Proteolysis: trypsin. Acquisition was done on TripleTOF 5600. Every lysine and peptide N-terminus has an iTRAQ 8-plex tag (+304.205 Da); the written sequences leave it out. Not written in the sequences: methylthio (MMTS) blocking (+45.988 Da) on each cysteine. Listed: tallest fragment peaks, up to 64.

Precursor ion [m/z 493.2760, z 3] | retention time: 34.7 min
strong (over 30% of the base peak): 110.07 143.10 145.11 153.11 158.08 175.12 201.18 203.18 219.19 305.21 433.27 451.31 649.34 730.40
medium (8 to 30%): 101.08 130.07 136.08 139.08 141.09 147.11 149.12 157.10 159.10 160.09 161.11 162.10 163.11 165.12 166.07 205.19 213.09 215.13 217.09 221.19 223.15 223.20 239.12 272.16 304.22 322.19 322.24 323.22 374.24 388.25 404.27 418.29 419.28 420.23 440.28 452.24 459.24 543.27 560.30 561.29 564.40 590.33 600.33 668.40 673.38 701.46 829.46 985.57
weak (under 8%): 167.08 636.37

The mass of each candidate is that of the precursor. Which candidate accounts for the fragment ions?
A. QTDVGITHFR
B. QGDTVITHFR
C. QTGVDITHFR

Which one? A, QTDVGITHFR.

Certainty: secure, 99%
Interpreted peaks:
- 110.07: imm. H
- 175.12: y1
- 305.21: tag ion
- 322.19: y2
- 433.27: b1
- 459.24: y3
- 543.27: y4-NH3
- 560.30: y4
- 649.34: b3
- 673.38: y5
- 730.40: y6
- 829.46: y7